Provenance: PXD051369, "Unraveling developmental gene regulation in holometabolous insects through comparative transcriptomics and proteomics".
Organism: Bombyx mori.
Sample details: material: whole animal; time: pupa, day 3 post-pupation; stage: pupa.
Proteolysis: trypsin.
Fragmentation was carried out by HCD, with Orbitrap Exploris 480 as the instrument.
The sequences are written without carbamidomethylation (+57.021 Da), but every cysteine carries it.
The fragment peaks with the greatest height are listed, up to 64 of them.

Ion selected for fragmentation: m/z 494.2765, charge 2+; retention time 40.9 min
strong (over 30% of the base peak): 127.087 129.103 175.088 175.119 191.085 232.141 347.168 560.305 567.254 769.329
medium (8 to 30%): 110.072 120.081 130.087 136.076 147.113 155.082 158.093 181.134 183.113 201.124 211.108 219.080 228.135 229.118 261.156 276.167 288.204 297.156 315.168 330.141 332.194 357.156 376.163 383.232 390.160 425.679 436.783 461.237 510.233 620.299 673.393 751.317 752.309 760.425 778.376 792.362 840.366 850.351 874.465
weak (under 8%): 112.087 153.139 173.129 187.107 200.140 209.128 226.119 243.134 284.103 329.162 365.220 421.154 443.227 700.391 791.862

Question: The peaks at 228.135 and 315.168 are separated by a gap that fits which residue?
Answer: The spacing comes out at 87.033. That corresponds to serine (S), residue mass 87.032.

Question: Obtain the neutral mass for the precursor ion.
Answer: 986.538 Da, where the mass equals 2 times (m/z − 1.00728).

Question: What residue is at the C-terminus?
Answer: K, that is, lysine.

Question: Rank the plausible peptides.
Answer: LNSIVEANK, 0.99

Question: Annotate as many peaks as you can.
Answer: y1-18 at 129.103, y1-17 at 130.087, y1 at 147.113, a2 at 200.140, b2-17 at 211.108, b2 at 228.135, y2 at 261.156, b3-18 at 297.156, b3 at 315.168, y3 at 332.194, y4-18 at 443.227, y4 at 461.237, y5 at 560.305, y6 at 673.393, y7 at 760.425, y8 at 874.465

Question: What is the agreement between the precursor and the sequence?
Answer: From the calculated m/z, 494.2771, an error of -1.2 ppm follows.

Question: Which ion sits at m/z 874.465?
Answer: The signal at m/z 874.465 is annotated y8: the last 8 residues (NSIVEANK), charge 1+.